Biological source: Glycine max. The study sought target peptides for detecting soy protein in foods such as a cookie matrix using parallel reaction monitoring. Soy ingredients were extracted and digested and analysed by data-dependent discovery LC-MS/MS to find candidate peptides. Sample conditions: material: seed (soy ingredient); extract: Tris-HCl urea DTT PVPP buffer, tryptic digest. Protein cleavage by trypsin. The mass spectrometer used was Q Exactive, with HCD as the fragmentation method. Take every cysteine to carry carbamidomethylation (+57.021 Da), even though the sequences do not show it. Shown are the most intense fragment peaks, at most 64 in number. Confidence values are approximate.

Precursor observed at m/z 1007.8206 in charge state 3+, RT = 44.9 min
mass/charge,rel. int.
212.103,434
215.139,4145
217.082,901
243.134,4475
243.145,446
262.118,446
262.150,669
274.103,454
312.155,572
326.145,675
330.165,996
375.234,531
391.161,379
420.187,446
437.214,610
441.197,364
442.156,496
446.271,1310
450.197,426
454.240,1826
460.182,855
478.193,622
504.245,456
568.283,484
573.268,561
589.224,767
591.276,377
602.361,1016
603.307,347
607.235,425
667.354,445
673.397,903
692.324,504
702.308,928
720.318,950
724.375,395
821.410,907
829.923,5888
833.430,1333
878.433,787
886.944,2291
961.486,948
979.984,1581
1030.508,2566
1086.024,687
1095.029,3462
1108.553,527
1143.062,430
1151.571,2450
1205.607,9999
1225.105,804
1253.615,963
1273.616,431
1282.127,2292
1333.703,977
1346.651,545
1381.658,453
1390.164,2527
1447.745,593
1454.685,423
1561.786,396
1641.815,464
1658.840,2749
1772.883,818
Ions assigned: y11 (1205.61) | y15++ (829.92) | b2 (243.13) | a2 (215.14) | y15 (1658.84) | y18++ (1030.51) | y25++ (1390.16) | y20++ (1151.57) | y23++ (1282.13) | y16++ (886.94) | int PNNK (454.24) | y17++ (979.98) | y8 (833.43) | y4 (446.27) | y6 (602.36) | b3 (330.17) | y12 (1333.70) | y22++ (1253.62) | b7 (720.32) | y9 (961.49) | b7-H2O (702.31) | y15-NH3++ (821.41) | y7 (673.40) | int ES (217.08) | y16 (1772.88) | y21++ (1225.11) | y16-NH3++ (878.43) | int NPN (326.15) | y2 (262.15) | y13 (1447.75) | b3-H2O (312.16) | y24++ (1346.65) | y3 (375.23) | y10 (1108.55) | a7 (692.32) | y15-NH3 (1641.82) | int SEG (274.10) | y25-NH3++ (1381.66) | int GGF (262.12) | int NK (243.15) | y12++ (667.35) | int NP (212.10) | y23-NH3++ (1273.62) | y20-NH3++ (1143.06) | y26++ (1454.69) | y14 (1561.79) | y13++ (724.38) | int EGGF (391.16) | b4-H2O (441.20) | y11++ (603.31)
Peptide matches:
  IESEGGFIETWNPNNKPFQCAGVALSR | almost certain
Mods: only the fixed ones
Elemental formula: C133H201N37O42S
Error: -1.7 ppm
Share of listed intensity explained: 86%
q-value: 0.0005
Order not shown by the fragments: I8-E9, G22-V23, S26-R27